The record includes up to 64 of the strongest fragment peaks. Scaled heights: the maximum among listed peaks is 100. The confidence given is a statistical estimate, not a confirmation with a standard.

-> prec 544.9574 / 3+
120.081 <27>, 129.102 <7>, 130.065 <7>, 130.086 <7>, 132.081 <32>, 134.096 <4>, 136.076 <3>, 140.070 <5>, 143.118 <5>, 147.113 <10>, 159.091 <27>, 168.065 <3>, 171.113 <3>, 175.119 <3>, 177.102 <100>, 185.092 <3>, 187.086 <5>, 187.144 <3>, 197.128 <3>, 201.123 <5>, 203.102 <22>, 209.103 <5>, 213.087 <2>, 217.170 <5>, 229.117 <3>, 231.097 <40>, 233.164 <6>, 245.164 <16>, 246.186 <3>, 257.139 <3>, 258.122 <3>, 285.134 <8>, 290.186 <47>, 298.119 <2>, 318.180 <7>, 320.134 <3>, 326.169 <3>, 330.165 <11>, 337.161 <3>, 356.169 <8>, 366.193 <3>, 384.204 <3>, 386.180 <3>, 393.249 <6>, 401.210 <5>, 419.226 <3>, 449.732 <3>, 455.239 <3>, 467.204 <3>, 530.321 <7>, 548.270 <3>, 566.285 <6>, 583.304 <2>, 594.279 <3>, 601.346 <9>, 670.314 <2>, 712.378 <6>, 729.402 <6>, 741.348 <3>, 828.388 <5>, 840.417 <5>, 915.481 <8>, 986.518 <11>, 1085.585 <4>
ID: (+57.02)-FITEVAWQAHFVK
Match probability: 0.70
Alternative assignments: none of these [0.30]
Peak labels:
y1 147.113
y3 393.249
y3 2+ 197.128
y5 601.346
y6 729.402
y7 915.481
y8 986.518
y9 1085.585
b2 318.180
b3 419.226
b4 548.270
y1-H2O 129.102
y1-NH3 130.086
y6-NH3 712.378
y7-NH3 2+ 449.732
a1 177.102
a2 290.186
VA-CO internal 143.118
VA internal 171.113
EV-CO internal 201.123
TE-CO internal 203.102
AH internal 209.103
TE-H2O internal 213.087
EV internal 229.117
TE internal 231.097
HF-CO internal 257.139
AW internal 258.122
HF internal 285.134
TEV internal 330.165
QAH internal 337.161
AHF internal 356.169
HFV internal 384.204
AWQ internal 386.180
AHFV internal 455.239
imm. F 120.081
imm. W 159.091

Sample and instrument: Sample organism: Escherichia coli. Proteins were cut into peptides with trypsin. Instrument: Q Exactive, HCD.